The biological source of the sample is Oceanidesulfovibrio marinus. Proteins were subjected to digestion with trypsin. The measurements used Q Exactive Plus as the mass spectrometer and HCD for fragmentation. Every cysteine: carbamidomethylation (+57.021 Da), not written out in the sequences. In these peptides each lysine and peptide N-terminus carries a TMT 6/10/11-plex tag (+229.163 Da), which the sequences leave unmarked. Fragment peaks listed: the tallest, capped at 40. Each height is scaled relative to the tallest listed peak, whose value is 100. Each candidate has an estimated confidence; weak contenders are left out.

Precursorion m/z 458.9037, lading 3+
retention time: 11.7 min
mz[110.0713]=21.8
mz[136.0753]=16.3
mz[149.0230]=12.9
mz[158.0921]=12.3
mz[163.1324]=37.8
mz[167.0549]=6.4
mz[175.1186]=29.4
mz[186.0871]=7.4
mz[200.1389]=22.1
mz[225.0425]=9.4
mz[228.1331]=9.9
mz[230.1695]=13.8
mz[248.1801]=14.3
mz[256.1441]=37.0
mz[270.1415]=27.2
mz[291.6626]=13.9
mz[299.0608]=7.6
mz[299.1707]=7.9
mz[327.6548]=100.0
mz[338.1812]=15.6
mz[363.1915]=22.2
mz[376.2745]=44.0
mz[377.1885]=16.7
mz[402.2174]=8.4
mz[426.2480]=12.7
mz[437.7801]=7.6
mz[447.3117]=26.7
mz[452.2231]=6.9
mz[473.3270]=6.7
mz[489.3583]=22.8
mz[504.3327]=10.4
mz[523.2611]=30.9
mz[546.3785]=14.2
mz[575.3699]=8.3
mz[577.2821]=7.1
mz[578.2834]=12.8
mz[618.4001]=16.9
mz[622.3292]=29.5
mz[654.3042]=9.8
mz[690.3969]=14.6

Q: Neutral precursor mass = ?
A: First m/z − 1.00728, then × 3: 1373.689 Da.

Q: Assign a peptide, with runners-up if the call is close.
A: N[Deamidated]GHDVVAYNR (98%)

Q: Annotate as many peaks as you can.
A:
mz,ion
175.1186,y1
452.2231,y3
523.2611,y4
622.3292,y5
402.2174,b2
270.1415,b3++
654.3042,b4
327.6548,b4++
377.1885,b5++
158.0921,y1-NH3
110.0713,immonium H
136.0753,immonium Y
230.1695,intact tag

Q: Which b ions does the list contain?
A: b2, b3, b4 and b5.

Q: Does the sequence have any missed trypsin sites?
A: The peptide contains none.

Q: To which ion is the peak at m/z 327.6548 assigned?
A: The ion b4++ accounts for m/z 327.6548: the first 4 residues (NGHD), charge 2+.

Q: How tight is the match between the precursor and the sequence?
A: Theoretical m/z = 458.9036, thus error = +0.1 ppm.